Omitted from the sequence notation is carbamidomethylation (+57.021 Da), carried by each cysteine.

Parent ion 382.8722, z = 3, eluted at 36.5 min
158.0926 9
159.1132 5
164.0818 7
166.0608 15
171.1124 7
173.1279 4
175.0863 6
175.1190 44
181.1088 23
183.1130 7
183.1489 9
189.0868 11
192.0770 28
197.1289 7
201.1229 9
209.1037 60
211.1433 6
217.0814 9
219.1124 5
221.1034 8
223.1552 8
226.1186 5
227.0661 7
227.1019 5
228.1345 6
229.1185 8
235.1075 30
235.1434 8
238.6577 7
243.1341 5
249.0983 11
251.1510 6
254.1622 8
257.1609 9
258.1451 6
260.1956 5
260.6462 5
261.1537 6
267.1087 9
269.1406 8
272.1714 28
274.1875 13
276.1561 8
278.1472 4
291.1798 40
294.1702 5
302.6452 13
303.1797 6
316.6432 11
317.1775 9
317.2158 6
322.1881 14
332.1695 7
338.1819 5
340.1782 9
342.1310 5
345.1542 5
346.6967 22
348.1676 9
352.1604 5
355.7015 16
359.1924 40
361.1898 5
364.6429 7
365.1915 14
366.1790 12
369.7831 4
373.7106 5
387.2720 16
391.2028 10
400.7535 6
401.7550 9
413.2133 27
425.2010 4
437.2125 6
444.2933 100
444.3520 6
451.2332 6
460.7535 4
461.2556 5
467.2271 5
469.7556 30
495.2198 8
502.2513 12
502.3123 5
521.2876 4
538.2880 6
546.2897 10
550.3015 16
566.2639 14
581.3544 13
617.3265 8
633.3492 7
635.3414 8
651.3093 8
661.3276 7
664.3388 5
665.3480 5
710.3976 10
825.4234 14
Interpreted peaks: 175.1190 (y1 +R) | 274.1875 (y2 +V) | 387.2720 (y3 +I) | 444.2933 (y4 +G) | 581.3544 (y5 +H) | 291.1798 (y5(2+)) | 710.3976 (y6 +E) | 355.7015 (y6(2+)) | 825.4234 (y7 +D) | 413.2133 (y7(2+)) | 469.7556 (y8(2+) +L) | 538.2880 (y9(2+) +H) | 359.1924 (y9(3+)) | 209.1037 (b2 +AH) | 322.1881 (b3 +L) | 437.2125 (b4 +D) | 219.1124 (b4(2+)) | 566.2639 (b5 +E) | 352.1604 (b6(2+) +H) | 158.0926 (y1-17) | 257.1609 (y2-17) | 346.6967 (y6-18(2+)) | 460.7535 (y8-18(2+)) | 181.1088 (a2) | 171.1124 (internal GI) | 201.1229 (internal LD-28) | 223.1552 (internal HL-28) | 229.1185 (internal LD) | 249.0983 (internal EH-18) | 251.1510 (internal HL) | 267.1087 (internal EH) | 366.1790 (internal HLD) | 495.2198 (internal HLDE) | 461.2556 (y8-18(2+) M+1)
Rank 1: AHLDEHGIVR
Assignment confidence: 0.99
Competing matches: none close
Modifications: none
Calculated monoisotopic mass: 1145.5942 Da
Matched intensity: 54%
Protein match: DNA-directed RNA polymerase subunit beta (rpoB, O67762)
Residues whose order the peaks leave open: none

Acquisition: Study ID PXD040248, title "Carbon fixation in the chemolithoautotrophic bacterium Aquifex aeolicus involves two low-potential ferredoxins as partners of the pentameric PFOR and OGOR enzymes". Source species: Aquifex aeolicus. Conditions of this sample: strain: VF5; material: cells; medium: SME mineral medium with thiosulfate under H2/CO2; time: late exponential phase; extract: total protein extract (5% SDS), S-Trap digestion. Digest: trypsin. MS/MS on Q Exactive, fragmentation by HCD.